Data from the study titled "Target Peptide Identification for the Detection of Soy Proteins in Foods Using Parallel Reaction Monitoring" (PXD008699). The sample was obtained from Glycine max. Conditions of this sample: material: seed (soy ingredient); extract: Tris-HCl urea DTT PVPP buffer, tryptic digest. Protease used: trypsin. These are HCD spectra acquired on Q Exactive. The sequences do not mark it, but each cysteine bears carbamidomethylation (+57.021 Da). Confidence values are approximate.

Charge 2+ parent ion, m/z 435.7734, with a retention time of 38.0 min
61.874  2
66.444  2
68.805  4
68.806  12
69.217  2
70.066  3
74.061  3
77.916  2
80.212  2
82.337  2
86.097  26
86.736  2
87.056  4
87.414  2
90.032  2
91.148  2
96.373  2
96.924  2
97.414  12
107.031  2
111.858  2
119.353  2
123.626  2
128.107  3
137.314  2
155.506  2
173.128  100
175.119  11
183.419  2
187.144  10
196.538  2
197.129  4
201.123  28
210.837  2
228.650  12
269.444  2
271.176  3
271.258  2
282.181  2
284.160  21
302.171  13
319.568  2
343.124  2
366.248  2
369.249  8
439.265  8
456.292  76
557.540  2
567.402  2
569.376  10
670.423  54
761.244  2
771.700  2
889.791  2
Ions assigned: {"175.119": "y1", "456.292": "y4", "228.650": "y4++", "569.376": "y5", "302.171": "b3", "271.176": "y2-NH3", "439.265": "y4-NH3", "197.129": "b2-H2O", "284.160": "b3-H2O", "74.061": "a1", "187.144": "a2", "173.128": "internal LS-CO", "201.123": "internal LS", "282.181": "internal LAP", "70.066": "P immonium", "86.097": "L/I immonium"}
Candidate sequences:
1. TLSLAPLR: 75%
2. another sequence or form: 25%